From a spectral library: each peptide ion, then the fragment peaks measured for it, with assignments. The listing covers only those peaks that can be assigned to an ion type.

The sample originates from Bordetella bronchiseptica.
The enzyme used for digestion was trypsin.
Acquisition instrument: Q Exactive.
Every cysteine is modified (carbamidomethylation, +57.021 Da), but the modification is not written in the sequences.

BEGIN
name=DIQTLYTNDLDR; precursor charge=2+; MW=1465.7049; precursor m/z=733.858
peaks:
101.071 <58> Q immonium, 112.087 <6> R-NH3 immonium, 136.076 <100> Y immonium, 158.092 <12> y1-NH3,
175.119 <76> y1, 187.143 <6> internal TL-CO, 201.123 <100> a2, 212.103 <40> internal QT-H2O,
215.139 <10> internal TL, 229.118 <26> b2, 230.114 <15> internal QT, 357.176 <17> b3,
403.229 <23> y3, 440.211 <28> b4-H2O, 458.226 <9> b4, 518.254 <10> y4,
553.292 <7> b5-H2O, 632.298 <16> y5, 878.389 <6> y7-H2O, 896.408 <77> y7,
1009.482 <23> y8, 1110.535 <37> y9
END
Assignment confidence: 99%

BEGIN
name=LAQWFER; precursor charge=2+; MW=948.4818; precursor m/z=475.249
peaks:
101.072 <65> Q immonium, 120.081 <97> F immonium, 157.134 <63> a2, 158.092 <14> y1-NH3,
159.092 <13> W immonium, 175.119 <100> y1, 185.129 <34> b2, 200.103 <14> internal AQ,
304.161 <18> y2, 451.231 <54> y3, 637.310 <54> y4, 748.345 <18> y5-NH3,
765.369 <40> y5, 836.405 <43> y6
END
Assignment confidence: 99%

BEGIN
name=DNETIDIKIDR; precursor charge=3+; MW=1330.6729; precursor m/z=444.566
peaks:
102.055 <25> E immonium, 112.088 <15> R-NH3 immonium, 158.093 <15> y1-NH3, 175.119 <100> y1,
213.051 <8> b2-NH3, 230.077 <9> b2, 290.146 <14> y2, 322.707 <14> y5²⁺,
403.231 <43> y3, 531.325 <34> y4, 644.406 <11> y5, 759.435 <24> y6
END
Assignment confidence: 99%

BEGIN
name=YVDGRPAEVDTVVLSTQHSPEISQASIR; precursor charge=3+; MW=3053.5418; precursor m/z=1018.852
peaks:
101.071 <6> Q immonium, 110.072 <49> H immonium, 136.075 <16> Y immonium, 175.119 <21> y1,
197.103 <4> internal HS-CO, 201.123 <4> internal TV, 213.159 <4> internal VL, 225.098 <15> internal HS,
235.144 <12> a2, 263.139 <5> b2, 266.123 <4> internal QH, 298.139 <4> internal PAE,
375.234 <5> y3, 454.206 <4> internal STQH, 574.330 <5> y5, 591.287 <12> b5,
593.281 <12> b11-H2O²⁺, 602.284 <12> b11²⁺, 603.813 <9> y11-H2O²⁺, 612.819 <9> y11²⁺,
642.814 <8> b12-H2O²⁺, 651.820 <8> b12²⁺, 661.362 <11> y6, 701.359 <7> b13²⁺,
774.446 <10> y7, 876.961 <3> y16²⁺, 888.420 <5> b8, 893.137 <5> y25³⁺,
984.495 <8> b18²⁺, 1000.541 <100> y9, 1012.849 <6> precursor-H2O³⁺, 1028.007 <14> b19²⁺,
1087.573 <59> y10, 1102.515 <13> b10, 1185.556 <5> b11-H2O, 1203.562 <10> b11,
1206.620 <5> y11-H2O, 1224.631 <37> y11, 1302.631 <18> b12, 1335.674 <3> y12-NH3,
1352.690 <11> y12, 1373.701 <3> a13, 1401.705 <15> b13, 1453.750 <8> y13,
1514.783 <10> b14, 1540.767 <11> y14, 1601.804 <4> b15, 1653.850 <5> y15,
1830.914 <16> b17
END
Assignment confidence: 99%

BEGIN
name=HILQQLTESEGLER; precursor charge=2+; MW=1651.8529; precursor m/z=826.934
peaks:
101.071 <11> Q immonium, 102.055 <6> E immonium, 110.071 <100> H immonium, 171.112 <5> internal GL,
175.119 <33> y1, 197.128 <17> internal LT-H2O, 215.138 <6> internal LT, 223.155 <73> a2,
251.149 <44> b2, 300.155 <17> internal EGL, 346.225 <16> b3-H2O, 364.233 <7> b3,
474.269 <7> y4, 690.339 <11> y6, 920.431 <8> y8, 1033.501 <10> y9,
1161.582 <12> y10, 1289.634 <9> y11, 1402.719 <40> y12, 1515.798 <7> y13
END
Assignment confidence: 99%